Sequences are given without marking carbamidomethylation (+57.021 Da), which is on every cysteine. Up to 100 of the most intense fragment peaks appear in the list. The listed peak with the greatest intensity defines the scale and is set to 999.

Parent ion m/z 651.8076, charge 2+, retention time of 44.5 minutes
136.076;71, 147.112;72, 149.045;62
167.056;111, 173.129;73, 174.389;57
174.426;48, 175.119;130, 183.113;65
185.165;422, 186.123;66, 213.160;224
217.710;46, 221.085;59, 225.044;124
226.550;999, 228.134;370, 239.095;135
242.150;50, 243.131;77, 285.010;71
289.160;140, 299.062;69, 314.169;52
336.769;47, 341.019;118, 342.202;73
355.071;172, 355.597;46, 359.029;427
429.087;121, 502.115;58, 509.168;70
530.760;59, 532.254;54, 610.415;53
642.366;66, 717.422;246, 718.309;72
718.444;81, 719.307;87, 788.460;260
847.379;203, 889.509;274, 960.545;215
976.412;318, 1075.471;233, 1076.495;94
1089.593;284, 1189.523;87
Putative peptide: INVEEWQDNR (99%)
Modified residues: none; Monoisotopic mass: 1301.6000 Da; Precursor mass error: +0.5 ppm; Matched intensity: 21%; From protein: SGNH hydrolase-type esterase domain-containing protein (FOMPIDRAFT_1157607, S8EH10); Location: 121-130
Annotated peaks: y1+ = 175.119, y2+ = 289.160, y4+ = 532.254, y6+ = 847.379, y7+ = 976.412, y8+ = 1075.471, y9+ = 1189.523, b2+ = 228.134
Apparently also in the isolation window: VLEATAGSVVTVR, 2+, precursor 651.38. Ions: b2+ = 213.160, b3+ = 342.202, y7+ = 717.422, y8+ = 788.460, y9+ = 889.509, y10+ = 960.545, y11+ = 1089.593

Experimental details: In terms of species, the sample is from Fomitopsis pinicola. Protease used: trypsin. Run on Orbitrap Exploris 480.